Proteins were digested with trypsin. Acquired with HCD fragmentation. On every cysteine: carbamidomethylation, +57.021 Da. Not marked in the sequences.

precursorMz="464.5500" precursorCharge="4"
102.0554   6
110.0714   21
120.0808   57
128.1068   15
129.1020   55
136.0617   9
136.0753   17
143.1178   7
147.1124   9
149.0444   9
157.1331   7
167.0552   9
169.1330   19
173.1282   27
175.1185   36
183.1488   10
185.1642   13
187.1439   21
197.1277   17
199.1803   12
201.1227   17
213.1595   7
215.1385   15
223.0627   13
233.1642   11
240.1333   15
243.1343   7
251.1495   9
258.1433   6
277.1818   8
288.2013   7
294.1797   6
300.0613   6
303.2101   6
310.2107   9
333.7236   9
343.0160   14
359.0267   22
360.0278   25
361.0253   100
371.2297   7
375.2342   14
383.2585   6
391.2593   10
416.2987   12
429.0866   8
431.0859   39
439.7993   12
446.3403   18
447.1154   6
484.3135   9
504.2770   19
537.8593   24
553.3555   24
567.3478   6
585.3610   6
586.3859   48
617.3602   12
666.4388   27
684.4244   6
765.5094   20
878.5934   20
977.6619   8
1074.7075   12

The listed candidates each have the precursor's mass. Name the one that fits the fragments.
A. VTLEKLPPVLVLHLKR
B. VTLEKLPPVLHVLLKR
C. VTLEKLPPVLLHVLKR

Best fit: A
Count the b and y ions that match: 18 for A, 14 for B and 14 for C.

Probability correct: 90%
Marked peaks:
102.06 → E immonium
110.07 → H immonium
173.13 → a2
175.12 → y1
201.12 → b2
277.18 → y4²⁺
294.18 → int. PPV
303.21 → y2
310.21 → int. PVL
333.72 → y5²⁺
371.23 → int. LEK
383.26 → y6²⁺
391.26 → y10³⁺
416.30 → y3
439.80 → y7²⁺
484.31 → int. LEKL
537.86 → y9²⁺
553.36 → y4
586.39 → y10²⁺
666.44 → y5
684.42 → b6
765.51 → y6
878.59 → y7
977.66 → y8
1074.71 → y9